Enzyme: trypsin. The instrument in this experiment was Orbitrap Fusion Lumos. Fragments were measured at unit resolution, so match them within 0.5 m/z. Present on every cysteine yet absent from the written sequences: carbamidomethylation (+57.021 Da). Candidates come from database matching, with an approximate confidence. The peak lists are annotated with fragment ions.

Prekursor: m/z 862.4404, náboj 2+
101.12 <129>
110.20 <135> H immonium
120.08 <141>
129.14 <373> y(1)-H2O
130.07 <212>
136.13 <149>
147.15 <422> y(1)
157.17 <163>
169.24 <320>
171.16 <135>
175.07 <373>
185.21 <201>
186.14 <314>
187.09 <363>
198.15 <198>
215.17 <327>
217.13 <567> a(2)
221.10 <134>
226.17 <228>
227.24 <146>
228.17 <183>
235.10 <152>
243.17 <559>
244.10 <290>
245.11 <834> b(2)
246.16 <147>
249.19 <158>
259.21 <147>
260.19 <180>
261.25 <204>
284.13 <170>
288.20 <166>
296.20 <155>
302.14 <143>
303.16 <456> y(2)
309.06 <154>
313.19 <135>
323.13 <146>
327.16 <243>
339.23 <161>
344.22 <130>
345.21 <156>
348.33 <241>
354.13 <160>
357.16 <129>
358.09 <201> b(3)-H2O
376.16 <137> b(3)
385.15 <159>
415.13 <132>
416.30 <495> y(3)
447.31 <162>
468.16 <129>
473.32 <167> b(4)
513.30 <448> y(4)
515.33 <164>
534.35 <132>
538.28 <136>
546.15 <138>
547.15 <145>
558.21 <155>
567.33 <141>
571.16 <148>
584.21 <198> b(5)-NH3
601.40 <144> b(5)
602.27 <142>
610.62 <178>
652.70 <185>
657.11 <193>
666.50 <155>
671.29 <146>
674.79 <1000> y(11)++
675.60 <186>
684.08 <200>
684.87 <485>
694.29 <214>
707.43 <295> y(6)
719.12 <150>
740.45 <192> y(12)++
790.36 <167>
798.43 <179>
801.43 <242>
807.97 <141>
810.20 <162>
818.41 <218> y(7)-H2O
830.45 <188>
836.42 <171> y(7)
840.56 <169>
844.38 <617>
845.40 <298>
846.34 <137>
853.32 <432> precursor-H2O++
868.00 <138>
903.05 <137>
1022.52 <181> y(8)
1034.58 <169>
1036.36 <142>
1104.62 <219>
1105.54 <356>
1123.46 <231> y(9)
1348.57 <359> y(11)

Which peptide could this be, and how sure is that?
IMMPQTWEGHPLRK
Estimated probability: 99%
Also possible: nothing close

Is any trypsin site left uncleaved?
1, after R13.